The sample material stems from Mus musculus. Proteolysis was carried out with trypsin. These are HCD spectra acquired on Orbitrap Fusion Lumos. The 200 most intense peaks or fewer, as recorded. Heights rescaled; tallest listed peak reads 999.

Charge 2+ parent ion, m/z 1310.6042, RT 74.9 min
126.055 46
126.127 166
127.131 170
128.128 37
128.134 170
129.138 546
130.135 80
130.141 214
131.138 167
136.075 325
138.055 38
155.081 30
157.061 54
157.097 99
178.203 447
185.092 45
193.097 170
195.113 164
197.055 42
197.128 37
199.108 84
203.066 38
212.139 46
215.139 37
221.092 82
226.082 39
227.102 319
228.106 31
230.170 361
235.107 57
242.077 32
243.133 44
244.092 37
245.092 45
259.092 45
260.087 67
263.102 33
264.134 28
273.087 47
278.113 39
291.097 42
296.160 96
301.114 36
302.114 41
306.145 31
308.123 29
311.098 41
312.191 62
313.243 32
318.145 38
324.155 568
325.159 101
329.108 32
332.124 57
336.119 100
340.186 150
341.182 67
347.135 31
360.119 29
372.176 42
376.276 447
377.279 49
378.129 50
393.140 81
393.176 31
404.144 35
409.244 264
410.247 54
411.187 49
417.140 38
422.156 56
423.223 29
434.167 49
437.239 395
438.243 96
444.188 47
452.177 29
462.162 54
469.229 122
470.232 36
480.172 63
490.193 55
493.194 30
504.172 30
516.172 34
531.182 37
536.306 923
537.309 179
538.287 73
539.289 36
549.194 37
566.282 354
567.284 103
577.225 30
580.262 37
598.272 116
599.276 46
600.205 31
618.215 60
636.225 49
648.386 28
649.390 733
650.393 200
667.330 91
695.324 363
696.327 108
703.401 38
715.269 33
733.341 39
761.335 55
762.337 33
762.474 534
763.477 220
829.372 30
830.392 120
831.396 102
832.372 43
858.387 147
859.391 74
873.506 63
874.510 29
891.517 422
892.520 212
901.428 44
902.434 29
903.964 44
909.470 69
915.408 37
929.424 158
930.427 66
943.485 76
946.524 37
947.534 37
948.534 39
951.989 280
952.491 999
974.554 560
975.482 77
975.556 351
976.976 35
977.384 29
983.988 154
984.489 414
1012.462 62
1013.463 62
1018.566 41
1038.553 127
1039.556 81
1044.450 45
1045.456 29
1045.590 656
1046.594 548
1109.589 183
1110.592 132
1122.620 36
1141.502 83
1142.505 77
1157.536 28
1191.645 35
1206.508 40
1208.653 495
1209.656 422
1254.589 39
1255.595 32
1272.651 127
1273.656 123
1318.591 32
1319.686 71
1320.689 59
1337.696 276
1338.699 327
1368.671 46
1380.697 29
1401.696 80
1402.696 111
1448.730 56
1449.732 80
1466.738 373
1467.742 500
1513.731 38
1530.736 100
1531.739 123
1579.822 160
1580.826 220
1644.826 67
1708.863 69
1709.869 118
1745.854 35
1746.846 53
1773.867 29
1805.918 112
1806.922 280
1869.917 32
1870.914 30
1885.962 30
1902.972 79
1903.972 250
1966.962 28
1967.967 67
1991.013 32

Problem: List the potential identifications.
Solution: GYGDSSSPPEIEEYAM[Oxidation]ELLC[Carbamidomethyl]K[TMT6plex] (confidence 99%)

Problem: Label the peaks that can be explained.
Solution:
ion	m/z
y2	536.306
y3	649.390
y7-CH4SO	1045.590
internal-PPE	324.155
y6-CH4SO	974.554
y7-CH4SO M+1	1046.594
tag reporter	129.138
y4	762.474
y10-CH4SO M+1	1467.742
y8-CH4SO	1208.653
y1	376.276
y5	891.517
y8-CH4SO M+1	1209.656
internal-PPEI	437.239
y10-CH4SO	1466.738
internal-PPEIEE	695.324
whole tag	230.170
internal-PPEIE	566.282
y6-CH4SO M+1	975.556
y9-CH4SO M+1	1338.699
imm Y	136.075
y14-CH4SO++	951.989
y9-CH4SO	1337.696
y4 M+1	763.477
y11-CH4SO M+1	1580.826
tag reporter	130.141
y5 M+1	892.520
y3 M+1	650.393
y7	1109.589
y2 M+1	537.309
tag reporter	128.134
tag reporter	127.131
a2	193.097
tag reporter	131.138
tag reporter	126.127
y11-CH4SO	1579.822
y14++	983.988
internal-PEI	340.186
y7 M+1	1110.592
y6	1038.553
y8	1272.651
y10 M+1	1531.739
y8 M+1	1273.656
internal-PEIE	469.229
y12-CH4SO M+1	1709.869
internal-PEIEE	598.272
y13-CH4SO	1805.918
y9 M+1	1402.696
internal-PPEIEE M+1	696.327
internal-PPEIE M+1	567.284
internal-PPE M+1	325.159
internal-YGD	336.119
y10	1530.736
internal-PPEI M+1	438.243
b2	221.092
b4	393.140
y6 M+1	1039.556
y9	1401.696
tag reporter	130.135
y14-CH4SO	1902.972
y14-NH3++	975.482
y12-CH4SO	1708.863
internal-GDS	260.087
y5-H2O	873.506
b5	480.172
internal-EEY	422.156
internal-PEIEEY	761.335
b5-H2O	462.162
y1 M+1	377.279
internal-SPPE	411.187
b7-H2O	636.225
internal-PEIEE M+1	599.276
internal-EIE	372.176
b3	278.113
b6-H2O	549.194
tag reporter	128.128
internal-PEIE M+1	470.232
internal-EEY-H2O	404.144
internal-PEIEEY M+1	762.337
y13	1869.917
internal-GDS-H2O	242.077
internal-PPE-H2O	306.145
internal-EEYA	493.194
y13 M+1	1870.914
y5-H2O M+1	874.510
b10	977.384
a5	452.177
y14	1966.962

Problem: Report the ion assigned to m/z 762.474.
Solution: m/z 762.474 is y4: the last 4 residues (LLCK), charge 1+.